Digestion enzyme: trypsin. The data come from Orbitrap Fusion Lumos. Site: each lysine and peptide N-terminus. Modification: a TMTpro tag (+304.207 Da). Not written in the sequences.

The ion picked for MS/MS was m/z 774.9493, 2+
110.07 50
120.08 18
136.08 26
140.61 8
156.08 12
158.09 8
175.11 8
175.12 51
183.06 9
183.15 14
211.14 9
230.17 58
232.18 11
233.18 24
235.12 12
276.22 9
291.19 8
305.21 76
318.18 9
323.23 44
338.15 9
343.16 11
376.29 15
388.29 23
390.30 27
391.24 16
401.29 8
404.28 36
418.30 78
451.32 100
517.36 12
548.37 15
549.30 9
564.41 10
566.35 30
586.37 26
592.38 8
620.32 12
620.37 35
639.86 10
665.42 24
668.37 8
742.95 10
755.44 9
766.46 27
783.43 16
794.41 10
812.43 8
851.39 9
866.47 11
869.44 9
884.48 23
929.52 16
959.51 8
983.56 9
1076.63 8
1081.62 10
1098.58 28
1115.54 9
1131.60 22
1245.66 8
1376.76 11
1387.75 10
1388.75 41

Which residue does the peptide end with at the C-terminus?
Lysine (K)

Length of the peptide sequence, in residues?
7 residues long.

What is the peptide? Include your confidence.
LW(ox)YTVDK [probable, 90%]

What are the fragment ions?
451.32 [y1], 566.35 [y2], 665.42 [y3], 766.46 [y4], 929.52 [y5], 1131.60 [y6], 418.30 [b1], 620.37 [b2], 783.43 [b3], 884.48 [b4], 983.56 [b5], 1098.58 [b6], 866.47 [b4-18], 390.30 [a1], 592.38 [a2], 755.44 [a3], 136.08 [Imm-Y], 305.21 [cleaved tag]

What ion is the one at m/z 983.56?
Ion b5 is the peak at m/z 983.56: the first 5 residues (LWYTV), charge 1+.

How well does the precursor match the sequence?
The error is -0.3 ppm relative to the theoretical m/z of 774.9495.

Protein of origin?
NADH-cytochrome b5 reductase 3 (Cyb5r3, Q9DCN2), residues 235 to 241.

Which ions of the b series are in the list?
b1, b2, b3, b4, b5 and b6.